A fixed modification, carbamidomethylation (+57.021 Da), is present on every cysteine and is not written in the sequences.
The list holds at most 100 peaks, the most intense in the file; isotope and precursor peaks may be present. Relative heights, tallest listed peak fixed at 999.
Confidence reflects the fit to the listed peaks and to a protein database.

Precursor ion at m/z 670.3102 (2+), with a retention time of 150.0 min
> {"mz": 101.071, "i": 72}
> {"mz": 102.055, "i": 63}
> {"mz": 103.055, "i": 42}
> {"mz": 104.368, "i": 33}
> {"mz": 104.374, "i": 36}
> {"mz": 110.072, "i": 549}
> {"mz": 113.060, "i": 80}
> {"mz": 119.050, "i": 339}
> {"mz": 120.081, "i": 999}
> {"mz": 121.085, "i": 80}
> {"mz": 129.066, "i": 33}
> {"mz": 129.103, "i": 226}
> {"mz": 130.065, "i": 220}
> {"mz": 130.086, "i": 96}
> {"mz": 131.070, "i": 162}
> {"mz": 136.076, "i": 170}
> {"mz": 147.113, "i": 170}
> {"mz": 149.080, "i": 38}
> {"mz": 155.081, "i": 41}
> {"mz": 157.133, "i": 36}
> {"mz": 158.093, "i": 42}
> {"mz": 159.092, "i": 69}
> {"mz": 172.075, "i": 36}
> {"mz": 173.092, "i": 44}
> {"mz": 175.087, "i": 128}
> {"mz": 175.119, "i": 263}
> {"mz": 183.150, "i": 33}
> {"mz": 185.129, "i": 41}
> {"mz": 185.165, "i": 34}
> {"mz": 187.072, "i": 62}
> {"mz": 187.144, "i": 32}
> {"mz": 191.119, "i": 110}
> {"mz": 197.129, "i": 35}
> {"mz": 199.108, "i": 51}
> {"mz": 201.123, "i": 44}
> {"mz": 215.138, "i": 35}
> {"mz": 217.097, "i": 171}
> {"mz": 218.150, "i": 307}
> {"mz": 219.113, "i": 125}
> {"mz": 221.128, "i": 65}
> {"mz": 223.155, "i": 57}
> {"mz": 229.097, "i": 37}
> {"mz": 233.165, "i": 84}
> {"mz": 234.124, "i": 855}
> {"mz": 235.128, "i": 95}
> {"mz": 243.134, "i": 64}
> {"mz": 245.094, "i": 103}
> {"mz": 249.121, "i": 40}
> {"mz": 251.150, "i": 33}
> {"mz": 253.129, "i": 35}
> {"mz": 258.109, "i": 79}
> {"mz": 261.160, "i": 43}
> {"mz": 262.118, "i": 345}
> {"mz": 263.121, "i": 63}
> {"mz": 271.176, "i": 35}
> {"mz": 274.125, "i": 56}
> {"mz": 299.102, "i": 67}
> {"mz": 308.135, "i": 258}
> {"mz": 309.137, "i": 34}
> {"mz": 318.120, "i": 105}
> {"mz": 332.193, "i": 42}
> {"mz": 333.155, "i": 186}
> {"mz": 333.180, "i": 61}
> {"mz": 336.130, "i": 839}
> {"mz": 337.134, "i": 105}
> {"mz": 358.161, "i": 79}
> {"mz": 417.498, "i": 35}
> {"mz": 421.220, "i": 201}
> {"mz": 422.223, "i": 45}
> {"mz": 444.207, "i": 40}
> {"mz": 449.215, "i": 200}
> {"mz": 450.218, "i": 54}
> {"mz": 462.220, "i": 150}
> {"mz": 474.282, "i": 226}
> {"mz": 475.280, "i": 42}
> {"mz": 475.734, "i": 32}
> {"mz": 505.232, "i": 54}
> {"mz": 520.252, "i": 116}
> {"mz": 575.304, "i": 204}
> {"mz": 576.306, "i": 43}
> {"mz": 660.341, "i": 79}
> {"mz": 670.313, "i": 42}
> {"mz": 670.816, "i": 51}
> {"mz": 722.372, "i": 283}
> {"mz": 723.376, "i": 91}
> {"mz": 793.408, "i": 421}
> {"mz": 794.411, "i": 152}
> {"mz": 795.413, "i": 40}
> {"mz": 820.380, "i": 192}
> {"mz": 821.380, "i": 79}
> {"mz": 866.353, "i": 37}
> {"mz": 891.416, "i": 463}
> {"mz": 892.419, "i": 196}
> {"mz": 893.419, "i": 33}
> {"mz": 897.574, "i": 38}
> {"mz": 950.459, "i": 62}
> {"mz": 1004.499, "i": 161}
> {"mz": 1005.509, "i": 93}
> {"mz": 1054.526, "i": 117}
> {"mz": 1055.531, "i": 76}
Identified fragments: 336.130: b3; 110.072: immonium H; 891.416: y7; 175.119: y1; 308.135: a3; 474.282: y3; 421.220: a4; 449.215: b4; 892.419: y7 13C; 820.380: y6; 1004.499: y8; 520.252: b5; 318.120: b3-H2O; 337.134: b3 13C; 1005.509: y8 13C; 821.380: y6 13C; 660.341: y5; 101.071: immonium Q; 159.092: immonium W; 450.218: b4 13C; 670.816: parent^2+ 13C; 422.223: a4 13C; 670.313: parent^2+; 158.093: y1-NH3; 866.353: b8; 271.176: y2-NH3; 309.137: a3 13C; 893.419: y7 13C2
Interpretation: (-17.03)-QSHLACADWLR
Confidence: 90%
PTMs: cyclisation to pyroglutamate on the N-terminus | Formula: C58H86N18O17S | Monoisotopic mass: 1338.6139 Da | Mass error: -6.0 ppm | Share of listed intensity explained: 35% | Precursor neutral mass: 1338.606 Da | Order not shown by the fragments: Q1-H3, A7-D8, W9-L10

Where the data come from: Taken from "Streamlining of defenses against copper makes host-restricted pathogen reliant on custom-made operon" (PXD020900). organism=Bordetella bronchiseptica. Sample conditions: material: cells; medium: Stainer-Scholte medium. Enzyme used for proteolysis: trypsin. The peptides were measured on Q Exactive.